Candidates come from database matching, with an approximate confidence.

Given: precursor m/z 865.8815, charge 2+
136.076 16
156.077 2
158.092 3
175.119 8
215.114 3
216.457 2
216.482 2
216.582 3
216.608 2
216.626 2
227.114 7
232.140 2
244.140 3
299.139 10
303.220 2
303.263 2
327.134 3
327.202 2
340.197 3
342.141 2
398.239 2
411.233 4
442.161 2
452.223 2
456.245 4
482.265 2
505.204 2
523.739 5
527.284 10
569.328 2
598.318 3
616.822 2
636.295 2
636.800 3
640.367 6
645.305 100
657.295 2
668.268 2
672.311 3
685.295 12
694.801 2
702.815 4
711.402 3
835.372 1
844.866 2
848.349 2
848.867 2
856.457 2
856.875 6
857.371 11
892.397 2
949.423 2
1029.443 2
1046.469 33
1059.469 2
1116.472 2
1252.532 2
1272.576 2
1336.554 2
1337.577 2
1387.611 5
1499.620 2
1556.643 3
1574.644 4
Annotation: y1 +R 175.119 | y2 +G 232.140 | y4 +GY 452.223 | y6 +GY 672.311 | y7 +Y 835.372 | y8 +G 892.397 | y9 +G 949.423 | y10 +P 1046.469 | y10^2 523.739 | y12^2 +SR 645.305 | y13^2 +D 702.815 | b2 +YY 327.134 | b3 +D 442.161 | b5 +SR 685.295 | b10 1116.472 | b12 +YG 1336.554 | b13 +Y 1499.620 | b14 +G 1556.643 | y1-NH3 158.092 | y2-NH3 215.114 | y10-NH3 1029.443 | y12-NH3 1272.576 | y12-H2O^2 636.295 | y13-NH3 1387.611 | b5-NH3 668.268 | a2 299.139 | a5 657.295 | parent-H2O^2 856.875 | parent-NH3^2 857.371 | internal SR 244.140 | immonium Y 136.076 | y12-H2O^2+i 636.800
Proposed sequence: YYDSRPGGYGYGYGR, probability 99%
Mods: none | Elemental formula: C79H103N21O24 | Mass error: -0.0 ppm | From protein: RNA-binding protein 3 (RBM3, P98179) | Position in protein: 117-131 | Precursor neutral mass: 1729.748 Da

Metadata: Source organism: Homo sapiens. The sample: strain: U2OS; material: cells (histone gel bands from total extract). Digestion was done with trypsin. Spectra from Q Exactive HF, fragmentation method HCD.